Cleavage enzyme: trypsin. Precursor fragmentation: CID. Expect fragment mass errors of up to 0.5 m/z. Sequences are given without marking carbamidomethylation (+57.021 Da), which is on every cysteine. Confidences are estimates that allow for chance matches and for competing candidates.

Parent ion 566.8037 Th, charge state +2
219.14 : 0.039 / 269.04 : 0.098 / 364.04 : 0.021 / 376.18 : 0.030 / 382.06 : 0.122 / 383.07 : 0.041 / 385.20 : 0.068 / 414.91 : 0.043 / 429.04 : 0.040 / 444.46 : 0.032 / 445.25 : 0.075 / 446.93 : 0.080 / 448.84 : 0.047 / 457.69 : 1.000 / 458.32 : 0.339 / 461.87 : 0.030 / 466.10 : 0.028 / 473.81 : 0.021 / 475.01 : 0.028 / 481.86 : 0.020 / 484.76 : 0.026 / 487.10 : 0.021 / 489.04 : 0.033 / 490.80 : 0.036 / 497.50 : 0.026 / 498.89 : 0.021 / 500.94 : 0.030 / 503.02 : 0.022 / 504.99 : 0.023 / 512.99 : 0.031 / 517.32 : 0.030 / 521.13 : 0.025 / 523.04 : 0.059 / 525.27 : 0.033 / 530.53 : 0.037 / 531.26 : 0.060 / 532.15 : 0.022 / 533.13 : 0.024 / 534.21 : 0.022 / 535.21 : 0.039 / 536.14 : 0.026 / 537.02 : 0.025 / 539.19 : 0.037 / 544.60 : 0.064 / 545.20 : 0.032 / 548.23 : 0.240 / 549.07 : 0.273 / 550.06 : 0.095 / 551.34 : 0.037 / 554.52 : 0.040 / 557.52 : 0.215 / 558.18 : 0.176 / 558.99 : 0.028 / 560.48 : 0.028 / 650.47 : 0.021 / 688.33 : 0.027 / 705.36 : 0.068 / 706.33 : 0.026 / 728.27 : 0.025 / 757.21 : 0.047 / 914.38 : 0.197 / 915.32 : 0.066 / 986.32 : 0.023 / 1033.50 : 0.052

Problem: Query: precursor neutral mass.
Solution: It is 1131.593 Da, since (m/z − 1.00728) × 2 gives that value.

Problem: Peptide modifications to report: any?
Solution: Nope.

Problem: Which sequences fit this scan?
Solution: {"FAPEQAISAAK": "99%"}

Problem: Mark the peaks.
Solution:
ion	m/z
b2	219.14
y4	376.18
b4	445.25
y9^2	457.69
prec-H2O^2	557.52
y7	688.33
b7	757.21
y9	914.38
b10	986.32

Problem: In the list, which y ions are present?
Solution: y4, y7 and y9.

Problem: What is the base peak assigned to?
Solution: The ion at m/z 457.69 is y9^2, corresponding to the last 9 residues (PEQAISAAK), charge 2+.